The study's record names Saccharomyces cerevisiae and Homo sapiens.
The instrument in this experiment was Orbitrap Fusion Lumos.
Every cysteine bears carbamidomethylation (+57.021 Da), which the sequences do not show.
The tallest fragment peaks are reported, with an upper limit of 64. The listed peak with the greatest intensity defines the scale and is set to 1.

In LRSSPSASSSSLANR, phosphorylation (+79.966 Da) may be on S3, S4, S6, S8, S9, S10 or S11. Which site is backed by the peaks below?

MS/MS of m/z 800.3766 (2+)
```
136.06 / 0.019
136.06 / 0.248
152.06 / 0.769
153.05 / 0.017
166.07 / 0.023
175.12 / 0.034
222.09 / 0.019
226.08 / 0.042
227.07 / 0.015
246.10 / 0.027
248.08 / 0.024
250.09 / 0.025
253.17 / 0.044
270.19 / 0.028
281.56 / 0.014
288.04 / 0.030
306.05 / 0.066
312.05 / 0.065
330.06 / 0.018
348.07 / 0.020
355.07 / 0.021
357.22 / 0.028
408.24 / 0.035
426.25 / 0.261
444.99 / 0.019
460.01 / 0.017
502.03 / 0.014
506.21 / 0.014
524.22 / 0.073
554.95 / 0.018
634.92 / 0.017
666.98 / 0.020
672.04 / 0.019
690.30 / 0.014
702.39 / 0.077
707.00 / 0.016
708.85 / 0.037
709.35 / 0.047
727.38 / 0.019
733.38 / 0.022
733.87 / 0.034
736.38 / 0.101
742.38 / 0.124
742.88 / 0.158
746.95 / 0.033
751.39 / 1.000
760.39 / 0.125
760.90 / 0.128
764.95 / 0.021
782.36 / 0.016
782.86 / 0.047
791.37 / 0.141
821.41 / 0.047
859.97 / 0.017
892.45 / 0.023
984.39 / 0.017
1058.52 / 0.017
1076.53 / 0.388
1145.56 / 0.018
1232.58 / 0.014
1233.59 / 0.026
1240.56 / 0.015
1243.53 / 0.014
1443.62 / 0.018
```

The modification must be on S4, not on S3, to fit b3 at 357.22 and y12 at 1243.53. Compatible with b4 at 524.22 and y11 at 1076.53: S4. Not compatible: S6. Ion evidence (b4 at 524.22, y8 at 821.41 and y11 at 1076.53) fits S4, not S8. Modification site S4, peptide LRSS[+79.9663]PSASSSSLANR.

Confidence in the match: 99%
Labelled peaks: 175.12 (y1), 253.17 (b2-NH3), 270.19 (b2), 357.22 (b3), 426.25 (b4-H3PO4), 506.21 (b4-H2O), 524.22 (b4), 690.30 (b6-H2O), 751.39 (prec-H3PO4(2+)), 791.37 (prec-H2O(2+)), 821.41 (y8), 892.45 (y9), 1058.52 (y11-H2O), 1076.53 (y11), 1145.56 (y12-H3PO4), 1232.58 (y13-H3PO4), 1240.56 (b12), 1243.53 (y12)